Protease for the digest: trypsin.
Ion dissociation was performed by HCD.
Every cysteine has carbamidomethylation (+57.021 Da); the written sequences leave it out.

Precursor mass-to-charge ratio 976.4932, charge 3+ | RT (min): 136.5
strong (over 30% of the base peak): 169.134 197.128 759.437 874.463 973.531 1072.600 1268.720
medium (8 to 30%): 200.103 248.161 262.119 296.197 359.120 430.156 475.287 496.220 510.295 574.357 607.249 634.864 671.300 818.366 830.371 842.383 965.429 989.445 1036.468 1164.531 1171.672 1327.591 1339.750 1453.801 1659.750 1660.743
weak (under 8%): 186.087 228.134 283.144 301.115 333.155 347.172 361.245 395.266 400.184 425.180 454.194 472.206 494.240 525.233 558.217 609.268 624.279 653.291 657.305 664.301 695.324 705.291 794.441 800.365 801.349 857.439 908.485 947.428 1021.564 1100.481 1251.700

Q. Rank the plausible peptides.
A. IGGEDAQFFAQYFNAPVVVDGQVNLTK
Probability correct: 99%

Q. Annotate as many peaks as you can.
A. internal PV-CO (169.134), internal NA (186.087), internal PV (197.128), internal AQ (200.103), b3 (228.134), y2 (248.161), internal FN (262.119), internal PVV (296.197), internal DGQ (301.115), internal FNA (333.155), internal AQF (347.172), internal GGED (359.120), y3 (361.245), internal PVVV (395.266), internal VDGQ (400.184), internal YFN (425.180), b5-H2O (454.194), b5 (472.206), y4 (475.287), internal AQFF (494.240), internal YFNA (496.220), internal PVVVD (510.295), b6-H2O (525.233), y5 (574.357), y12(2+) (634.864), b7-H2O (653.291), b7 (671.300), y7 (759.437), b8-H2O (800.365), b8 (818.366), y8-NH3 (857.439), y8 (874.463), b9-H2O (947.428), b9 (965.429), y9 (973.531), b10 (1036.468), y10 (1072.600), b11 (1164.531), y11 (1171.672), y12-NH3 (1251.700), y12 (1268.720), b12 (1327.591), y13 (1339.750), y14 (1453.801), b15 (1659.750), b15 M+1 (1660.743)

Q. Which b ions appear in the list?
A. b3, b5, b7, b8, b9, b10, b11, b12 and b15.

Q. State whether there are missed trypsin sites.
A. No site was missed.